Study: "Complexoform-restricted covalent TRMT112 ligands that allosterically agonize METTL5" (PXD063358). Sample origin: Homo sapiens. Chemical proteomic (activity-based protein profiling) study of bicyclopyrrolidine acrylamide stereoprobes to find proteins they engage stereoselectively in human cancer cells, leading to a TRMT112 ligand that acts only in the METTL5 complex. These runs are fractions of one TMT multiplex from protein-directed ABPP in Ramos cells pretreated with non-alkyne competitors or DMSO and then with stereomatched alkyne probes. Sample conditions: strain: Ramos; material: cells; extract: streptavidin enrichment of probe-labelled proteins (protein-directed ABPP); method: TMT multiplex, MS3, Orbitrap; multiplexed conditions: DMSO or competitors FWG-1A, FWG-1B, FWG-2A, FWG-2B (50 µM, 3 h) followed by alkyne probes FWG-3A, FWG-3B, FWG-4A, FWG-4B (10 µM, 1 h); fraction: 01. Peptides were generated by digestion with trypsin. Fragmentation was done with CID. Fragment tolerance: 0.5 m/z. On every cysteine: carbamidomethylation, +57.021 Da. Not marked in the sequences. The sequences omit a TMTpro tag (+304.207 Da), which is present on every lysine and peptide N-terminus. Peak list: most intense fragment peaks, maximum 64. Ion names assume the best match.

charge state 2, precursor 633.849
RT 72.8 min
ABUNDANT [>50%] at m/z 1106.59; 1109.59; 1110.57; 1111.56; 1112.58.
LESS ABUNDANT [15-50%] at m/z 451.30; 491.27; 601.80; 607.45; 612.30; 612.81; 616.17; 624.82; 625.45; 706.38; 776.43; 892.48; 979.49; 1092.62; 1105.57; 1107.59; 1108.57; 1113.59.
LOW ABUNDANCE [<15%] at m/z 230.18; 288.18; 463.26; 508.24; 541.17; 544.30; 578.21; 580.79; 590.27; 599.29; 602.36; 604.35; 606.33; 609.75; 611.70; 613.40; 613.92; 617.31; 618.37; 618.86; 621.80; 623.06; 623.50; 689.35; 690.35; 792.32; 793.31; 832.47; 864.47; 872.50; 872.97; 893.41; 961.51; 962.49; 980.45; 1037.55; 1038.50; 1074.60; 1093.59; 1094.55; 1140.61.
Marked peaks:
y2 +LR: 288.18
y6: 776.43
b1 +W: 491.27
b2 +S: 578.21
b3 +Q: 706.38
b4 +W: 892.48
b5 +S: 979.49
b6 +L: 1092.62
y4-NH3: 544.30
b5-H2O: 961.51
b5-NH3: 962.49
b6-H2O: 1074.60
a1: 463.26
a4: 864.47
precursor-H2O++: 624.82
b4 isotope: 893.41
b5 isotope: 980.45
b6 isotope: 1093.59
Proposed peptide: WSQWSLR
Match confidence: 98%
PTMs: only the fixed ones; Molecular formula: C53[13C]7H88N14[15N]2O14; Explained intensity: 22%; Bond coverage: 6 of 6; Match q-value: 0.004; Stretches of unproven order: none